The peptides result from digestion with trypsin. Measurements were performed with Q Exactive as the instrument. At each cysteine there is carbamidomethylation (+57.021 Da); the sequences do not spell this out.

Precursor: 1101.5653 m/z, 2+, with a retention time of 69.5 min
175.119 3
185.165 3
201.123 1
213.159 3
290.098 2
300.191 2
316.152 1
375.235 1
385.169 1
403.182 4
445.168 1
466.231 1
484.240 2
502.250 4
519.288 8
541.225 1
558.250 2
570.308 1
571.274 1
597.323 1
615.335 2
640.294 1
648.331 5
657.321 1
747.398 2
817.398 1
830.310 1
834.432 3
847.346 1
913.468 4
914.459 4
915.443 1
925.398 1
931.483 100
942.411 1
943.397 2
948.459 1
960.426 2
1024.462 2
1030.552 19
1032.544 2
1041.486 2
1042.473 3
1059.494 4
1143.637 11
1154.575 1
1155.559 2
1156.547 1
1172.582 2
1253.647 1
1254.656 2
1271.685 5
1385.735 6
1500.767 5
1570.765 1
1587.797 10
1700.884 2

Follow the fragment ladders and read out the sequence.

Precursor (2+) at m/z 1101.5653: neutral mass 2201.116 Da.

Starting from water plus a proton (19.018), the y series reads from the C-terminus:
y1 175.119: +156.101 = R
y3 375.235: +200.116 = a gap that could be L/I + S, or T + V
y5 519.288: +144.053 = a gap that could be G + S
y6 648.331: +129.043 = E
y7 747.398: +99.067 = V
y8 834.432: +87.034 = S
y9 931.483: +97.051 = P
y10 1030.552: +99.069 = V
y11 1143.637: +113.085 = L/I
y12 1271.685: +128.048 = Q
y13 1385.735: +114.050 = N
y14 1500.767: +115.032 = D
y15 1587.797: +87.030 = S
y16 1700.884: +113.087 = L/I
Difference between MH+ and the last y ion: 501.24 = residues not identified by this step

Reading from the N-terminal end, the b series starts at a proton (1.007):
b2 213.159: +212.152 = a gap that could be L/I + V
b3 300.191: +87.032 = S
b5 502.250: +202.059 = a gap that could be A + M, or D + S
b6 615.335: +113.085 = L/I
b8 817.398: +202.063 = a gap that could be A + M, or D + S
b10 1059.494: +242.096 = a gap that could be N + Q
b11 1172.582: +113.088 = L/I

These singly charged ions give only part of the sequence: (212.152 Da)S(202.059 Da)LSDNQLVPSVE(144.053 Da)(200.116 Da)R. Read L as L or I.

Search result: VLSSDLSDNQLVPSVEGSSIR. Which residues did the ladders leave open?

- VL: calculated 212.152, observed 212.152
- SD: calculated 202.059, observed 202.059
- GS: calculated 144.053, observed 144.053
- SI: calculated 200.116, observed 200.116
Peptide mass: 2201.118 Da (calculated).

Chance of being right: 99%
Fragment matches: 931.483 -> y9 | 1030.552 -> y10 | 1143.637 -> y11 | 1587.797 -> y15 | 519.288 -> y5 | 1385.735 -> y13 | 1500.767 -> y14 | 648.331 -> y6 | 1271.685 -> y12 | 1059.494 -> b10 | 502.250 -> b5 | 403.182 -> int(LSSD) | 914.459 -> y9-NH3 | 913.468 -> y9-H2O | 213.159 -> b2 | 1042.473 -> b10-NH3 | 175.119 -> y1 | 834.432 -> y8 | 185.165 -> a2 | 484.240 -> b5-H2O | 1155.559 -> b11-NH3 | 1172.582 -> b11 | 1254.656 -> y12-NH3 | 290.098 -> int(SSD) | 1700.884 -> y16 | 615.335 -> b6 | 747.398 -> y7 | 300.191 -> b3 | 1041.486 -> b10-H2O | 1154.575 -> b11-H2O | 316.152 -> int(SDL) | 817.398 -> b8 | 597.323 -> b6-H2O | 375.235 -> y3 | 1570.765 -> y15-NH3 | 201.123 -> int(LS) | 1253.647 -> b12-H2O | 445.168 -> int(SDNQ)